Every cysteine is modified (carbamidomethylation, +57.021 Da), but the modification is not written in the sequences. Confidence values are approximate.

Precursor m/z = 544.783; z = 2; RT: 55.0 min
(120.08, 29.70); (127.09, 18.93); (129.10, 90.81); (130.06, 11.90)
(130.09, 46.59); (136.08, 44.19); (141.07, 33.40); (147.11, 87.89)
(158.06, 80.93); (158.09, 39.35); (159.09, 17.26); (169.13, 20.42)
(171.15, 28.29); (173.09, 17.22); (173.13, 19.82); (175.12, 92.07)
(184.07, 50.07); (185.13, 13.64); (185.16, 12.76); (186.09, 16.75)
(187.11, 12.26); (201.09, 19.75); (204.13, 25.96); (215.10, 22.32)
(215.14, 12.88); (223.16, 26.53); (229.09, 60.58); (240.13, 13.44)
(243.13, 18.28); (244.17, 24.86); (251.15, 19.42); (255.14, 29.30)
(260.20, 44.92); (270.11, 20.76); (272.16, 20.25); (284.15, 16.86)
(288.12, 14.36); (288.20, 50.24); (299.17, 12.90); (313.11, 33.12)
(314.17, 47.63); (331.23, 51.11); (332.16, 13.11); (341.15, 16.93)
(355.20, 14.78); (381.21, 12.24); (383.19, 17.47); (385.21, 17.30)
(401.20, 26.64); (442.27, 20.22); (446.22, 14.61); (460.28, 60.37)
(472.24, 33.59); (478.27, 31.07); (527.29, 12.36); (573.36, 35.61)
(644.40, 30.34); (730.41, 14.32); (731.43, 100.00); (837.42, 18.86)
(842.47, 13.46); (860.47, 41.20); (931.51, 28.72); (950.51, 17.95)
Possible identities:
#1 (+43.01)-NAESAIEALK (99%)
Elemental formula: C45H77N13O18
Matched intensity: 49%
From protein: Sarcoplasmic/endoplasmic reticulum calcium ATPase 3 (ATP2A3, Q93084)
Protein's organism: Homo sapiens
Stretches of unproven order: none
Ion assignments:
731.43  y7
129.10  y1-18
147.11  y1
158.06  b1
229.09  b2
460.28  y4
331.23  y3
314.17  AIE internal
130.09  y1-17
260.20  y2
860.47  y8
573.36  y5
644.40  y6
931.51  y9
401.20  ESAI internal
270.11  AES-18 internal
272.16  SAI internal
442.27  y4-18
385.21  AIEA internal
288.12  AES internal
842.47  y8-18
130.06  a1

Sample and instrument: Source organism: Homo sapiens. Proteolytic enzyme: trypsin. Method used for fragmentation: HCD.